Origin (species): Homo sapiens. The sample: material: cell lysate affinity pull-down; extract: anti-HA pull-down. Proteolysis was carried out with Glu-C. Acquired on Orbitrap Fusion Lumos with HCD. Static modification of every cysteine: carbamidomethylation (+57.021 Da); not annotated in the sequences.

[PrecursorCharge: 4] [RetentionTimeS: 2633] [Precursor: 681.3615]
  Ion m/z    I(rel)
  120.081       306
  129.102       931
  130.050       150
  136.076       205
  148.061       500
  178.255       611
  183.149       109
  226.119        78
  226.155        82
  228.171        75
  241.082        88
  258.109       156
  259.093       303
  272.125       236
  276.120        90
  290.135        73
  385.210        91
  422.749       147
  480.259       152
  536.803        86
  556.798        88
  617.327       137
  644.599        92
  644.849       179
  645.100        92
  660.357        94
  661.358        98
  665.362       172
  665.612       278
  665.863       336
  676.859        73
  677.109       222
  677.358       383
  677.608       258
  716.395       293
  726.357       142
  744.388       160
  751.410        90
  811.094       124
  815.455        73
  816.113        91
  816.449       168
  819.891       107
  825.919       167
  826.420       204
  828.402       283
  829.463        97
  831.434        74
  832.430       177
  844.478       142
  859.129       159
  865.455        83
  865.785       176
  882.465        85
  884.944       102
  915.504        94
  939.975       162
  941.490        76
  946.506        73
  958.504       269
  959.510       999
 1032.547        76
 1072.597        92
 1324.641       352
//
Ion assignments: {"130.050": "y1-H2O+", "136.076": "immonium Y", "148.061": "y1+", "228.171": "b2+", "259.093": "y2-H2O+", "422.749": "y7++", "480.259": "y8++", "536.803": "y9++", "617.327": "y5+", "665.362": "b11++", "676.859": "prec-H2O++++", "677.109": "prec-NH3++++", "677.358": "prec-NH3++++ 13C", "677.608": "prec-NH3++++ 13C2", "716.395": "y6+", "744.388": "b13++", "816.113": "b21+++", "816.449": "b21+++ 13C", "825.919": "b14++", "826.420": "b14++ 13C", "831.434": "b7+", "832.430": "y21+++", "844.478": "y7+", "859.129": "b22+++", "865.455": "y22+++", "865.785": "y22+++ 13C", "882.465": "b15++", "939.975": "b16++", "941.490": "y8-H2O+", "946.506": "y16++", "959.510": "y8+", "1072.597": "y9+"}
Peptide: KVTM[+15.9949]QNLNDRLASYLDKVRALEE, probability 0.99
Modified residues: oxidation on M4 | Molecular formula: C116H196N34O39S | Error: +1.8 ppm | Share of listed intensity explained: 51% | Cleavages seen: 12 of 22 | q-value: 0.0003 | Observed mass: 2721.417 Da | Stretches of unproven order: T3-L7, N8-L11, A12-S13, R19-L21